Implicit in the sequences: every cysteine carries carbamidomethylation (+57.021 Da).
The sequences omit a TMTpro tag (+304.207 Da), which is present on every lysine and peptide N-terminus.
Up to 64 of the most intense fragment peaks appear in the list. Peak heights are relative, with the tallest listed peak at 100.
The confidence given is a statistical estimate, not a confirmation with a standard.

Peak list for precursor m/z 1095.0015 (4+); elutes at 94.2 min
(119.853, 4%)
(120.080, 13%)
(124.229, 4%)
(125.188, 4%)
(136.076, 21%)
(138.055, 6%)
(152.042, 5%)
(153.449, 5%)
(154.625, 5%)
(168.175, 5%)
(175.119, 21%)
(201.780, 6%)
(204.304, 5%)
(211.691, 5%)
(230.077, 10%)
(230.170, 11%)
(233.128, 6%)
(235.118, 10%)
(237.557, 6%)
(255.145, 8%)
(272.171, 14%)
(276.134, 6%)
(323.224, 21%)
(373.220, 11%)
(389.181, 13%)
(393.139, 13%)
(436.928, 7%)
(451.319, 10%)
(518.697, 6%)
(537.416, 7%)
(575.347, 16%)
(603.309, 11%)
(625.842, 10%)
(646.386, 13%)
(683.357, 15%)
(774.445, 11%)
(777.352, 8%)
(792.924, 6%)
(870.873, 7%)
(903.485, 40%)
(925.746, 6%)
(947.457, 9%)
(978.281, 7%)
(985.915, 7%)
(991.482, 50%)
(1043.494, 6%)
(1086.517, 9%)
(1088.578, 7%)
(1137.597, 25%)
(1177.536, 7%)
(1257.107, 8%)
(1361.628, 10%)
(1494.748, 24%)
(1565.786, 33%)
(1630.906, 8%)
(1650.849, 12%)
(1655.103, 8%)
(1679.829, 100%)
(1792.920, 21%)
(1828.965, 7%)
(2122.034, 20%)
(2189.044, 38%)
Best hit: AAQAQEPHIDEANIVDDFQDYNYGTM(+15.99)EPYQTETPR
Confidence: 99%
Mods: oxidation on M26 | Molecular formula: C183[13C]7H279N47[15N]2O68S | Explained intensity: 64% | Bonds covered: 17 of 34 | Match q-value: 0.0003 | Order taken from the database: A1-Q3, P7-H8, V15-D17, F18-E27, P28-Q30, T31-E32
Interpreted peaks:
F immonium 120.080
Y immonium 136.076
y1 175.119
PH internal 235.118
y2-NH3 255.145
y2 272.171
FQ internal 276.134
y3 373.220
PYQ internal 389.181
DYN internal 393.139
b3 575.347
y5 603.309
b9++ 625.842
b4 646.386
b10++ 683.357
b5 774.445
b6 903.485
y8 991.482
b8 1137.597
y12-CH4SO 1361.628
b11 1494.748
b12 1565.786
b13 1679.829
b14 1792.920
b17 2122.034

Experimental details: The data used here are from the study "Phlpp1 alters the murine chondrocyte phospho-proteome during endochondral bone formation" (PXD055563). Derived from Mus musculus. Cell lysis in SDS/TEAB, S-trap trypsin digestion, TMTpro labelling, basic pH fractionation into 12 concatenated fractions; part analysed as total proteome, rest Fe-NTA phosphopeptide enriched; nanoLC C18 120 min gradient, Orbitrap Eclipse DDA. Experimental condition: material: chondrocytes; extract: total protein (unenriched); fraction: 06. Proteolysis was carried out with trypsin.